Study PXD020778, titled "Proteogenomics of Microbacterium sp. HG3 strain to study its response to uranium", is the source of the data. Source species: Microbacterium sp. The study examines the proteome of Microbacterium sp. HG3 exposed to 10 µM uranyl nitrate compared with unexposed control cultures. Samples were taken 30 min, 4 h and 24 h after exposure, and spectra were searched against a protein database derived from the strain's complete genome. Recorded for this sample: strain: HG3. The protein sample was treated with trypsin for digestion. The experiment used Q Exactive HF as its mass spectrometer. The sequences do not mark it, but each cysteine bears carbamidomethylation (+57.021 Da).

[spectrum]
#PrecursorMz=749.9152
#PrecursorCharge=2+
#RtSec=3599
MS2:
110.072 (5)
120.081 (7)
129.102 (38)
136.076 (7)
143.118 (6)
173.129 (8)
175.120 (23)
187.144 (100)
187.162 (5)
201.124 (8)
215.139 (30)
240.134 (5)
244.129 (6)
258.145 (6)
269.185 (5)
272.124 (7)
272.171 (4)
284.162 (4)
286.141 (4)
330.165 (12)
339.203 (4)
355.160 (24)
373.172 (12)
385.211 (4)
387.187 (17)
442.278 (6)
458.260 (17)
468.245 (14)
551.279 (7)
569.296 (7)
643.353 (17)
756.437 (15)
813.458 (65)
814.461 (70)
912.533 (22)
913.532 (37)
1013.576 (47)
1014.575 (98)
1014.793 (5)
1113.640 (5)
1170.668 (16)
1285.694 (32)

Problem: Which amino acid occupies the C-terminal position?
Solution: Arginine (R)

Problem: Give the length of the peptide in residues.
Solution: Number of residues: 15.

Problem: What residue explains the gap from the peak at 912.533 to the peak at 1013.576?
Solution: Delta = 101.043; match: threonine (T) (residue mass 101.048).

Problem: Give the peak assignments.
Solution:
y1 +R	175.120
y4 +PVA	442.278
y6 +NS	643.353
y7 +L	756.437
y8 +G	813.458
y9 +V	912.533
y10 +T	1013.576
b2 +TL	215.139
b3 +D	330.165
b4 +G	387.187
b5-H2O	468.245
b6-H2O	569.296
a2	187.144
VT-CO internal	173.129
VT internal	201.124
GVT-H2O internal	240.134
GVT internal	258.145
DGV internal	272.124
SPV internal	284.162
LDG internal	286.141
DGVT internal	373.172
LDGV internal	385.211

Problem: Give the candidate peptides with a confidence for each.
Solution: {"TLDGVTVGLNSPVAR": "99%"}

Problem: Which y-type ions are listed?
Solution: y1, y4, y6, y7, y8, y9 and y10.

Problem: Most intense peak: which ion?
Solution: m/z 187.144 is a2: the first 2 residues (TL), charge 1+, minus CO.

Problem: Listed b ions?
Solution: b2, b3 and b4.

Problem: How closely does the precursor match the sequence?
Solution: Error +0.5 ppm vs. calculated m/z 749.9148.